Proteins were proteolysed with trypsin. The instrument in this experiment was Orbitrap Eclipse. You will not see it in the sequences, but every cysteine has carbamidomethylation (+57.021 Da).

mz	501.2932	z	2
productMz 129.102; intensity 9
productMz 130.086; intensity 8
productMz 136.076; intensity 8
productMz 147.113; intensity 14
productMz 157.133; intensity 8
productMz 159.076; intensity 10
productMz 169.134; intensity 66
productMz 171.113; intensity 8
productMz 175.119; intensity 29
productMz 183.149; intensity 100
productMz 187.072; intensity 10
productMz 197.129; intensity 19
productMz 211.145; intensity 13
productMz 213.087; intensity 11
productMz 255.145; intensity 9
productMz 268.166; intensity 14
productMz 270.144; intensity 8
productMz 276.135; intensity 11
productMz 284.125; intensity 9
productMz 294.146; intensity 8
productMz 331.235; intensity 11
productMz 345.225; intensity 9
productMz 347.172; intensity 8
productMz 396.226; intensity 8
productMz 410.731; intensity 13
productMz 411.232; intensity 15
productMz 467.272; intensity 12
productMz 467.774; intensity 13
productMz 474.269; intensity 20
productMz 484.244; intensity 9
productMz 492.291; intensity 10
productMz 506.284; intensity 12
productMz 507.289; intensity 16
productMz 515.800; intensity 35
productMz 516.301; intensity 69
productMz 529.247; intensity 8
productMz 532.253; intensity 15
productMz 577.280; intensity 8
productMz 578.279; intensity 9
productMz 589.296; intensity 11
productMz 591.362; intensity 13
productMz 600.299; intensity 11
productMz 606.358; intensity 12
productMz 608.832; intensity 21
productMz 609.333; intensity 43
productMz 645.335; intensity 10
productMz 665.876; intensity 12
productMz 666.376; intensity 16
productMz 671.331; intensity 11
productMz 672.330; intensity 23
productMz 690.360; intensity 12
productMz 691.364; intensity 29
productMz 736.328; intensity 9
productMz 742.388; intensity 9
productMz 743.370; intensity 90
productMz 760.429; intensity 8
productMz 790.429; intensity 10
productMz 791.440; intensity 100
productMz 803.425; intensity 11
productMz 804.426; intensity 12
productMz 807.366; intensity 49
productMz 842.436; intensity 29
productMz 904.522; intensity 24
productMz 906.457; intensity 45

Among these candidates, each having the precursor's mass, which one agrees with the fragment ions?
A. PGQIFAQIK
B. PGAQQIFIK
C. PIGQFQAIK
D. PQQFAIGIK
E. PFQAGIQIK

Candidate C, PIGQFQAIK.

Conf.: high, 99%
Fragment annotation: {"147.113": "y1", "331.235": "y3", "606.358": "y5", "791.440": "y7", "904.522": "y8", "211.145": "b2", "268.166": "b3", "396.226": "b4", "742.388": "b7", "129.102": "y1-H2O", "130.086": "y1-NH3", "183.149": "a2", "492.291": "precursor-H2O^2", "347.172": "FQA internal"}